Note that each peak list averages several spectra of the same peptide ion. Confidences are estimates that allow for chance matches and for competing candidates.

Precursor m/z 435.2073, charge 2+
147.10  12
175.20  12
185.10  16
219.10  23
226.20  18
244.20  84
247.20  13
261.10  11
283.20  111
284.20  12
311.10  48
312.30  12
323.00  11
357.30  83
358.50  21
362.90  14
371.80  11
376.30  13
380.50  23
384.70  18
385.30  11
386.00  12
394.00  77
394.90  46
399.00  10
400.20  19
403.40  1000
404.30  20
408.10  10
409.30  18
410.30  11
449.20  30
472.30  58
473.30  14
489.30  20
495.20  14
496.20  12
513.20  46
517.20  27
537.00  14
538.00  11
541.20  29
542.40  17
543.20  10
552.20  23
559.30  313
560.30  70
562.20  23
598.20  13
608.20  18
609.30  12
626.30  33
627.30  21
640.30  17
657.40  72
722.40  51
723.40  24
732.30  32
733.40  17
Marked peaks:
| m/z | ion |
|---|---|
| 244.20 | y2 +PK |
| 357.30 | y3 +L |
| 472.30 | y4 +D |
| 559.30 | y5 +S |
| 722.40 | y6 +Y |
| 311.10 | b2 +M(+15.99)Y |
| 513.20 | b4 +SD |
| 626.30 | b5 +L |
| 283.20 | a2 |
| 473.30 | y4 isotope |
| 560.30 | y5 isotope |
Peptide: M(+15.99)YSDLPK [99%]
Modifications: oxidation on M1 | Matched intensity: 32% | Backbone bonds with an ion: 5 of 6 | Taxon: Escherichia coli | Residues whose order the peaks leave open: P6-K7

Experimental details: The sample was obtained from Escherichia coli. Ions fragmented via CID. Expect fragment mass errors of up to 0.5 m/z.